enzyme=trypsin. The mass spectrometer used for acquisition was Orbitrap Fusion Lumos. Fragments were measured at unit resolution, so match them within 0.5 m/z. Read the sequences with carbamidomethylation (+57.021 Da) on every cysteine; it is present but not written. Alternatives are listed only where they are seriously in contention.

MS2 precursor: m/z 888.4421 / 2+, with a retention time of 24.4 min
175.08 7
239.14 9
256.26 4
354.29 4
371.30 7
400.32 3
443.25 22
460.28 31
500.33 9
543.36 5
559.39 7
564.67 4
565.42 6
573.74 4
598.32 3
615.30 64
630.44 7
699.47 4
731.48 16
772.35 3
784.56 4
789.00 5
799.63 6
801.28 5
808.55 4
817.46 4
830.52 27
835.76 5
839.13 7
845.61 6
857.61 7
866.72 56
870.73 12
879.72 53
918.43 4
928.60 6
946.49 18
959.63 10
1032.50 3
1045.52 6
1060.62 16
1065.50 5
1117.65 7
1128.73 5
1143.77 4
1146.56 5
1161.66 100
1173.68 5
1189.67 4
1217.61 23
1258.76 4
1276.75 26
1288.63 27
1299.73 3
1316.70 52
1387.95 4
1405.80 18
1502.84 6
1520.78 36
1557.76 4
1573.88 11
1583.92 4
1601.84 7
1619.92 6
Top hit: VRDEDTTEVTAVPSTR - 99%
Matched intensity: 80%
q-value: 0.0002
Measured neutral mass: 1774.870 Da
Order taken from the database: P13-T15
Ion assignments: 175.08 = y1, 460.28 = y4, 559.39 = y5, 630.44 = y6, 731.48 = y7, 830.52 = y8, 959.63 = y9, 1060.62 = y10, 1161.66 = y11, 1276.75 = y12, 1405.80 = y13, 1520.78 = y14, 839.13 = y15^2, 256.26 = b2, 371.30 = b3, 500.33 = b4, 615.30 = b5, 817.46 = b7, 946.49 = b8, 1045.52 = b9, 1146.56 = b10, 1217.61 = b11, 1316.70 = b12, 1601.84 = b15, 443.25 = y4-17, 1143.77 = y11-18, 1258.76 = y12-18, 1502.84 = y14-18, 239.14 = b2-17, 354.29 = b3-17, 598.32 = b5-17, 699.47 = b6-17, 928.60 = b8-18, 1128.73 = b10-18, 1299.73 = b12-17, 1583.92 = b15-18, 918.43 = a8, 1189.67 = a11, 1288.63 = a12, 1573.88 = a15, 879.72 = prec-18^2